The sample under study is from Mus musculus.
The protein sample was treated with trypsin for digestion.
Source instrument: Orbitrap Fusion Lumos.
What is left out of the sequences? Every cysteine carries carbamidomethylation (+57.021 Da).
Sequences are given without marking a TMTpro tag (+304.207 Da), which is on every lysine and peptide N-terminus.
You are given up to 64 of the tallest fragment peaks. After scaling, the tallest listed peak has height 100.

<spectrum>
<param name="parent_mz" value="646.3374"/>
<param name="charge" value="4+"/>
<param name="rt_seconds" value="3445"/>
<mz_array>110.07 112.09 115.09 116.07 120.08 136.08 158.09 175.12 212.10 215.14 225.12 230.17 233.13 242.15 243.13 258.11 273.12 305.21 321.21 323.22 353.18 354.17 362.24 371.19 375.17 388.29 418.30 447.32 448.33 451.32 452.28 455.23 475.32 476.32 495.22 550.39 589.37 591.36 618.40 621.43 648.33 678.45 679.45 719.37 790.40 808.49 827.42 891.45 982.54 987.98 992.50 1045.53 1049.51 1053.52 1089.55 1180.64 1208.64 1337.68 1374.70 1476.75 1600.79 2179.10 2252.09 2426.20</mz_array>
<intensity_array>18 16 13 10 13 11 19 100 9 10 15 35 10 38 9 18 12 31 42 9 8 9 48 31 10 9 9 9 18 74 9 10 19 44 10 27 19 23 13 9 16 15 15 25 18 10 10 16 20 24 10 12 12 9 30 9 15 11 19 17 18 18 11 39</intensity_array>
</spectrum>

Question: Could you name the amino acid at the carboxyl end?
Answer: Arginine (R)

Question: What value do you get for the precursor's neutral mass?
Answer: Multiplying (m/z − 1.00728) by 4 gives a neutral mass of 2581.320 Da.

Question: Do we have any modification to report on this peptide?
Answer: No.

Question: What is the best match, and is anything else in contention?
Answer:
1. FRPYNPEERPTTAAGTSLDR - 0.99

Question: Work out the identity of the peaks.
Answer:
| m/z | ion |
|---|---|
| 112.09 | imm. R-17 |
| 120.08 | imm. F |
| 136.08 | imm. Y |
| 158.09 | y1-17 |
| 175.12 | y1 |
| 273.12 | y2-17 |
| 305.21 | intact tag |
| 371.19 | internal PTTA |
| 375.17 | internal PYN |
| 452.28 | b1 |
| 591.36 | b2-17 |
| 648.33 | y6 |
| 719.37 | y7 |
| 790.40 | y8 |
| 891.45 | y9 |
| 982.54 | b5 |
| 987.98 | y18^2 |
| 992.50 | y10 |
| 1089.55 | y11 |
| 1180.64 | a7 |
| 1208.64 | b7 |
| 1337.68 | b8 |
| 1374.70 | y13 |
| 1476.75 | b9-17 |
| 1600.79 | y15 |

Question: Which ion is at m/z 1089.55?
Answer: Ion y11 is the peak at m/z 1089.55: the last 11 residues (PTTAAGTSLDR), charge 1+.

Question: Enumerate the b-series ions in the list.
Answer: b1, b5, b7 and b8.

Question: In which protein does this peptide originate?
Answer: Glypican-6 (Gpc6, Q9R087), residues 364 to 383.